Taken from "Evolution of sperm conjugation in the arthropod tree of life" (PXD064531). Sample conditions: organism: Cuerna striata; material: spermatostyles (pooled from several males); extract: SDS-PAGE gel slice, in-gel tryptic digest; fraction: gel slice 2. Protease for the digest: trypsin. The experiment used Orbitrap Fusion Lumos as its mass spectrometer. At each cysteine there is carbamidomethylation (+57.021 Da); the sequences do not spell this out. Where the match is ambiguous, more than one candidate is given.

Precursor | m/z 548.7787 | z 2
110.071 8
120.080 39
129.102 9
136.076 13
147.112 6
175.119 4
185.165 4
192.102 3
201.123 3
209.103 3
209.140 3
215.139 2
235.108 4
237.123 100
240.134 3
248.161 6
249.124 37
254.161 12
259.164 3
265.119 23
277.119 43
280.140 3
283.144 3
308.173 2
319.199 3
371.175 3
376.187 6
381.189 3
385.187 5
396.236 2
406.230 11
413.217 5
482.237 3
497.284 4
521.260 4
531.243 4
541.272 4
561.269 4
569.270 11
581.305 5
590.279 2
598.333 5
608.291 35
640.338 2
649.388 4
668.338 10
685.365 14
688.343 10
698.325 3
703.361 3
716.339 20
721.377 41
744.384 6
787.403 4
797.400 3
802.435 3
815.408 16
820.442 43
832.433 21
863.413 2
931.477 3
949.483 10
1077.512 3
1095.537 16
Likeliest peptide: FEVISDSATK
Est. probability: 99%
Precursor mass error: -1.8 ppm | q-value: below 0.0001 | Measured neutral mass: 1095.543 Da | Order not shown by the fragments: none
Fragment ions: 120.080 -> immonium F; 129.102 -> y1-H2O; 147.112 -> y1; 201.123 -> IS internal; 248.161 -> y2; 249.124 -> a2; 277.119 -> b2; 319.199 -> y3; 376.187 -> b3; 406.230 -> y4; 521.260 -> y5; 590.279 -> y6-H2O; 608.291 -> y6; 703.361 -> y7-H2O; 721.377 -> y7; 802.435 -> y8-H2O; 820.442 -> y8; 931.477 -> y9-H2O; 949.483 -> y9